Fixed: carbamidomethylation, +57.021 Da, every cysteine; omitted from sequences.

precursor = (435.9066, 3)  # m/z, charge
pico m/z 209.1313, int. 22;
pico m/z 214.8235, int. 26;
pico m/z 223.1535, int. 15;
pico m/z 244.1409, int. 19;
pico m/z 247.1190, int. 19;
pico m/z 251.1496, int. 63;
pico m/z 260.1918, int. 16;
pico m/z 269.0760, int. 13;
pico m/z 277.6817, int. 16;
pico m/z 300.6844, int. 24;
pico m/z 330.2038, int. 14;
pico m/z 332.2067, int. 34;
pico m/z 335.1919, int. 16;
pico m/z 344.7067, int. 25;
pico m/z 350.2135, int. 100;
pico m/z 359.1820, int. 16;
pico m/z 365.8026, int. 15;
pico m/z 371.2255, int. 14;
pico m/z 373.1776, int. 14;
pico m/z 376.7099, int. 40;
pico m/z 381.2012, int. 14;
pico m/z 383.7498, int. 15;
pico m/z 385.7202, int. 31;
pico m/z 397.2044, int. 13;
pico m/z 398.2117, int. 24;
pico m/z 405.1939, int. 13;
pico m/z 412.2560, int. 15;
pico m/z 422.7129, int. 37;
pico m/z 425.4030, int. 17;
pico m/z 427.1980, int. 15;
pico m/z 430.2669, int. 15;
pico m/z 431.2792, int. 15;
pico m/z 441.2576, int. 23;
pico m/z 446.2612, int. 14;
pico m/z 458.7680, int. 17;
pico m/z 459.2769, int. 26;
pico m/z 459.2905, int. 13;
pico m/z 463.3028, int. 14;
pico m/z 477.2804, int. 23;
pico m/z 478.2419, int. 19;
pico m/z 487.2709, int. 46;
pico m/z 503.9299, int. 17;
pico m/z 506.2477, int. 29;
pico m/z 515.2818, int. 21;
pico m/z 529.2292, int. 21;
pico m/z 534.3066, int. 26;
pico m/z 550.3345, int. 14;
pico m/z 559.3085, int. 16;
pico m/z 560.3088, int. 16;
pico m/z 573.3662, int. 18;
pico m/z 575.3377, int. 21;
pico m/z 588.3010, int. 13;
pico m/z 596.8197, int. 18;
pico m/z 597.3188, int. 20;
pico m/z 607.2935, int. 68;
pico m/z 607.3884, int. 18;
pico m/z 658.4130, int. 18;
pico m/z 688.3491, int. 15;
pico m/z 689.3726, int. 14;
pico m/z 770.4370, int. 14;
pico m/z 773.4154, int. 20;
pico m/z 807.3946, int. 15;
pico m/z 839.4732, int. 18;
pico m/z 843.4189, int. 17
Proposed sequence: IHVLHVTTKEE [very strong, 99%]
Mods: none | Formula: C58H96N16O18 | Monoisotopic mass: 1304.7089 Da | Precursor mass error: -8.3 ppm | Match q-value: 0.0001 | Protein match: Dihydroorotase (CCNA_00392, A0A0H3C5S1) | Neutral mass: 1304.698 Da | Cleavage: one end was not made by the enzyme
Peak assignments: b3 350.2135; y5 607.2935; b2 251.1496; b3-H2O 332.2067; y4 506.2477; b5^2+ 300.6844; y10^2+ 13C 597.3188; y10^2+ 596.8197; y7 843.4189; VTTK internal 430.2669; y6-H2O 688.3491; a2 223.1535; b4 463.3028; y3 405.1939; y10-NH3^2+ 588.3010

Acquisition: Sample source (organism): Caulobacter vibrioides NA1000. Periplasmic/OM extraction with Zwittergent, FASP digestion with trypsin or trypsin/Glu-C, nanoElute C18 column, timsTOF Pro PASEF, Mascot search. Conditions of this sample: strain: NA1000; medium: PYE. The peptides result from digestion with trypsin. Source instrument: timsTOF Pro.